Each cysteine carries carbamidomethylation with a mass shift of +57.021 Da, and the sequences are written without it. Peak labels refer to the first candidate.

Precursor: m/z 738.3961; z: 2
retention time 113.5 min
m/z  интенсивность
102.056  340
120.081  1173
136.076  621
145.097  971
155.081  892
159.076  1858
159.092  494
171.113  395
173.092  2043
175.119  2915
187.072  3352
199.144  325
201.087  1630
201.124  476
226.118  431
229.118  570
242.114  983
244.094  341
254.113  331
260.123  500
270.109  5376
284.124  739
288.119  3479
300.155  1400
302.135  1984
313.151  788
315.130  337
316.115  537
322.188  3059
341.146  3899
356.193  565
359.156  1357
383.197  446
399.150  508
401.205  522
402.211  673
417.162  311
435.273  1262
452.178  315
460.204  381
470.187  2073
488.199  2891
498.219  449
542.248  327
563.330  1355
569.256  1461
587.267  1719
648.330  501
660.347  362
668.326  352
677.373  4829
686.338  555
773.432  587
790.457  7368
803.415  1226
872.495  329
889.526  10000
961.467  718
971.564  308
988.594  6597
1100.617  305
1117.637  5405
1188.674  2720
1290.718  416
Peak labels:
y7: 889.526
y6: 790.457
y8: 988.594
y9: 1117.637
b3-H2O: 270.109
y5: 677.373
b4-H2O: 341.146
b3: 288.119
b2: 187.072
y2: 322.188
y1: 175.119
b5: 488.199
y10: 1188.674
b5-H2O: 470.187
int(AT): 173.092
int(TAE): 302.135
a2: 159.076
b6: 587.267
int(AE): 201.087
b6-H2O: 569.256
int(AEV): 300.155
b4: 359.156
y4: 563.330
y3: 435.273
F immonium: 120.081
int(AT-CO): 145.097
int(AT-H2O): 155.081
int(TAE-H2O): 284.124
y6-NH3: 773.432
int(EV): 229.118
int(LNQ): 356.193
b7: 686.338
int(TAEV): 401.205
a3: 260.123
int(EV-CO): 201.124
a5: 460.204
y5-NH3: 660.347
b7-H2O: 668.326
E immonium: 102.056
y7-NH3: 872.495
int(VV): 199.144
y8-NH3: 971.564
y9-NH3: 1100.617
Matches:
1. DATAEVVLNQLFR: almost certain, 99%
Chemical formula: C65H106N18O21
Matched intensity: 89%
Cleavages seen: 11 of 12
From protein: DNA gyrase subunit A (gyrA, A1B8T7)
Protein's organism: Paracoccus denitrificans
Measured neutral mass: 1474.778 Da

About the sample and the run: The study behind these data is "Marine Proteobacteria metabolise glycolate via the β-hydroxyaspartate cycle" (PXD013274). This sample is of Paracoccus denitrificans PD1222 origin. Sample details: strain: PD1222; material: cells; time: mid-exponential phase; extract: SDS lysate, tryptic peptides (SP3). Cleaved with trypsin. The instrument in this experiment was Q Exactive.